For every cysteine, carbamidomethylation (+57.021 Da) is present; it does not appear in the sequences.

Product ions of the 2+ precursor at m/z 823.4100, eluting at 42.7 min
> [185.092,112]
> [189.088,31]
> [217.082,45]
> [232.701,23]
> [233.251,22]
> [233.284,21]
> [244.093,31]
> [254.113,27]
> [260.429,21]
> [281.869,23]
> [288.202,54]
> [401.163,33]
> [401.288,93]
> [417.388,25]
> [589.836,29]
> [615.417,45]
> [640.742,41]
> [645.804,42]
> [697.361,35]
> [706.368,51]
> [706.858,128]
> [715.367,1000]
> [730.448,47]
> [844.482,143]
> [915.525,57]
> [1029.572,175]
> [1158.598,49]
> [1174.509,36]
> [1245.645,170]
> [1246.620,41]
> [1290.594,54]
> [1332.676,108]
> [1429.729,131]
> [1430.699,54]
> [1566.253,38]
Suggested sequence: SEPSSENANDTIILR, probability 99%
Mods: none; Molecular formula: C67H112N20O28; Calculated mass: 1644.7955 Da; Error: +6.0 ppm; Bond coverage: 11 of 14; Protein match: RNA-binding protein 10 (RBM10, P98175); Position in protein: 291-305; Protein's organism: Homo sapiens; Order taken from the database: S1-E2, T11-I12, L14-R15
Marked peaks:
185.09 → int(PS)
189.09 → a2
217.08 → b2
244.09 → int(EN)
288.20 → y2
401.16 → b4
401.29 → y3
615.42 → y5
706.37 → y13-H2O^2
706.86 → y13-NH3^2
715.37 → y13^2
730.45 → y6
844.48 → y7
915.53 → y8
1029.57 → y9
1158.60 → y10
1245.65 → y11
1332.68 → y12
1429.73 → y13

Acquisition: Sample: Homo sapiens. Conditions of this sample: material: exosomes (extracellular vesicles) from AML blasts; clinical group: acute myeloid leukemia; method: LC-MS/MS, Q Exactive. The experiment used HCD for fragmentation.